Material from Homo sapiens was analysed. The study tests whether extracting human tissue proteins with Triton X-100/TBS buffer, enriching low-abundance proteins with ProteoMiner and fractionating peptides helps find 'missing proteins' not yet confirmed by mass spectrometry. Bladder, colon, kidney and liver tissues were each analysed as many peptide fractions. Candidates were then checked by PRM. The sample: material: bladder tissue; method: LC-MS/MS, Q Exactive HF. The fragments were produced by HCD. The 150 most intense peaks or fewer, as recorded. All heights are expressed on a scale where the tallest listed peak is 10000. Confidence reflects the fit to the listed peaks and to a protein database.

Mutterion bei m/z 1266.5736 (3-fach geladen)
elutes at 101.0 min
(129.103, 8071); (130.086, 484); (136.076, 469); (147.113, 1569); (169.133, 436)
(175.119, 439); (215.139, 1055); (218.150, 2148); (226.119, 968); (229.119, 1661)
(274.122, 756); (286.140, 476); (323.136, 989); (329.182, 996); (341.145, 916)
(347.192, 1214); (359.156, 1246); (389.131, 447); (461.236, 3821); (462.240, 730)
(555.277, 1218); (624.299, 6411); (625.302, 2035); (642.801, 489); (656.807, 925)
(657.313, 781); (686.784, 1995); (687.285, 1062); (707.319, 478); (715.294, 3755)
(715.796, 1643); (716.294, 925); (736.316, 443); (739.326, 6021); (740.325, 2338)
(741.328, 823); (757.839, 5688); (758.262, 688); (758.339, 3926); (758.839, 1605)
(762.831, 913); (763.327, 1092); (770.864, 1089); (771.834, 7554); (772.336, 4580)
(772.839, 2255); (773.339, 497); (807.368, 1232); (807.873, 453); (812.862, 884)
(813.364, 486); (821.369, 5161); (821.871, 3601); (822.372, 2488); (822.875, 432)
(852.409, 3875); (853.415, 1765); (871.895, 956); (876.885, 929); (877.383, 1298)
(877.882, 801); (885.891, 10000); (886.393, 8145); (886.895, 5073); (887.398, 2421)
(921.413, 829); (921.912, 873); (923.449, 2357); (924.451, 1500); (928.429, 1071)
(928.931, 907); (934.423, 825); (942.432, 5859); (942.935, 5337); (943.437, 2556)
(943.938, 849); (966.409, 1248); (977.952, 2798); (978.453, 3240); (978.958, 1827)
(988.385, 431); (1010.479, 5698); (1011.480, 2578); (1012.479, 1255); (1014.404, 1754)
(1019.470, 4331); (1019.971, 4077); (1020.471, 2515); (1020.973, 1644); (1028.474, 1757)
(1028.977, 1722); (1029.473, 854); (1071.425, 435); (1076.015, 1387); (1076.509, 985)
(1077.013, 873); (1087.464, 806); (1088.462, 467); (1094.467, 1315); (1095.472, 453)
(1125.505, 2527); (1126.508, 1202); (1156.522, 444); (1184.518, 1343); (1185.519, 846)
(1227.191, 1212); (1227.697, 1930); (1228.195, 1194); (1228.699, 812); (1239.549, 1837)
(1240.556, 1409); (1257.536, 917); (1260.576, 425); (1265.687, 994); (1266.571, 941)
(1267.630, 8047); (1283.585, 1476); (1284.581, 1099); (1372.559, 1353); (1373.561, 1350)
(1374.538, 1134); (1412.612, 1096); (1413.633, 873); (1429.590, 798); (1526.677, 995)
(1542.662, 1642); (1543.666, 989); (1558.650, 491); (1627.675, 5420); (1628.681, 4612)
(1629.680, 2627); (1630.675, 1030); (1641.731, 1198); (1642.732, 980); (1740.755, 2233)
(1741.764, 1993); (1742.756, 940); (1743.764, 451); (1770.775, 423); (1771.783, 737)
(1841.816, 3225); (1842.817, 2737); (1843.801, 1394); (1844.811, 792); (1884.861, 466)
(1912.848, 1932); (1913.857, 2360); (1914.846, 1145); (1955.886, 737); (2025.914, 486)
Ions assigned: 129.103 y(1)-H2O, 130.086 y(1)-NH3, 136.076 Imm-Y, 147.113 y(1), 218.150 y(2), 226.119 b(2)-H2O, 286.140 internal-DGL, 329.182 y(3)-H2O, 347.192 y(3), 461.236 y(4), 462.240 y(4) iso1, 555.277 b(5), 624.299 y(5), 625.302 y(5) iso1, 739.326 y(6), 740.325 y(6) iso1, 741.328 y(6) iso2, 852.409 y(7), 853.415 y(7) iso1, 923.449 y(8), 924.451 y(8) iso1, 1010.479 y(9), 1011.480 y(9) iso1, 1012.479 y(9) iso2, 1125.505 y(10), 1126.508 y(10) iso1, 1239.549 y(11), 1240.556 y(11) iso1, 1260.576 precursor-H2O^3+, 1266.571 precursor^3+
Sequences that fit: {"DKPVN[+0.9840]C[+57.0215]HQYDGLVELATIC[+57.0215]ALC[+57.0215]NDSALDYNEAK": "75%", "DKPVNC[+57.0215]HQYDGLVELATIC[+57.0215]ALC[+57.0215]N[+0.9840]DSALDYNEAK": "5%"}
The peaks do not settle the modification site.
Observed mass: 3796.699 Da